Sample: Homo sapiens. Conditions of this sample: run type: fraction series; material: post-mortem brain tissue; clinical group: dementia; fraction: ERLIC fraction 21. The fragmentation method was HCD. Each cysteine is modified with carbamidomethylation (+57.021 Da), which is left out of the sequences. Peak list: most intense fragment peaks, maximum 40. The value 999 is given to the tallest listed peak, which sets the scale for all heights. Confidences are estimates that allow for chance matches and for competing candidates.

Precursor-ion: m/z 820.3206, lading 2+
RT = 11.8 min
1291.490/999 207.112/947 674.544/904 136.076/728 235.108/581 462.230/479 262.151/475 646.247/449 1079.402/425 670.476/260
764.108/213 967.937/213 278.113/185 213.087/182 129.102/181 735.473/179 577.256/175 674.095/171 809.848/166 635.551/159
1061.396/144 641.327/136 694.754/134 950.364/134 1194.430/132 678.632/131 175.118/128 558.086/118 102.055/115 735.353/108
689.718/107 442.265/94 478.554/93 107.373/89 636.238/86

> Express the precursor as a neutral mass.
Mass (neutral) 1638.627 Da, computed as (m/z − 1.00728) × 2.

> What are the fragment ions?
175.118 [y1]; 262.151 [y2]; 462.230 [y4]; 577.256 [y5]; 950.364 [y8]; 1079.402 [y9]; 1194.430 [y10]; 1291.490 [y11]; 646.247 [y11²⁺]; 235.108 [b2]; 1061.396 [y9-H2O]; 694.754 [y12-NH3²⁺]; 207.112 [a2]; 213.087 [int(PD)]; 278.113 [int(YN)]; 102.055 [Imm-E]; 136.076 [Imm-Y]

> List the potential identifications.
AYNPDEEEDDAESR (0.99)